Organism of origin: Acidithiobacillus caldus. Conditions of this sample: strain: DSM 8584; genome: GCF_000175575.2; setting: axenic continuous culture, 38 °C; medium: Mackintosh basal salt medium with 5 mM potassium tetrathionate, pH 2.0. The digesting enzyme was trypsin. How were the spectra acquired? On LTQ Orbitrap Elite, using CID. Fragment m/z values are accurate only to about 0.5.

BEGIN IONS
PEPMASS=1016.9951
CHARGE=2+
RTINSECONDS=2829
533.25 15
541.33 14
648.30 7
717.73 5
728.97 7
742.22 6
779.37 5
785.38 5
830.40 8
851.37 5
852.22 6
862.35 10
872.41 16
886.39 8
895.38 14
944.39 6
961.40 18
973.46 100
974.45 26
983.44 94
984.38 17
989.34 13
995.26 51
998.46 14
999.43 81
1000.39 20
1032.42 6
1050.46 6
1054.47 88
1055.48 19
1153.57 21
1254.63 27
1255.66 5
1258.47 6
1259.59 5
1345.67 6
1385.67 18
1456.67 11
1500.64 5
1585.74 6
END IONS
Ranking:
1. GYNIEAMTVAPTHDASISR	99%
PTMs: none; Molecular formula: C86H137N25O30S; Intensity explained: 50%; Neutral mass: 2031.976 Da; Stretches of unproven order: G1-I4, A6-M7, H13-D14, A15-R19
Annotation:
983.44,y9
1054.47,y10
1254.63,y12
1153.57,y11
1055.48,y10 M+1
1385.67,y13 or b13
961.40,b9-H2O
984.38,y9 M+1
533.25,y5
1456.67,y14
862.35,b8-H2O
886.39,y8
728.97,y14(2+)
1585.74,y15
1032.42,b10-H2O
852.22,a8
1050.46,b10
779.37,b7
785.38,y7
1500.64,b14
1255.66,y12 M+1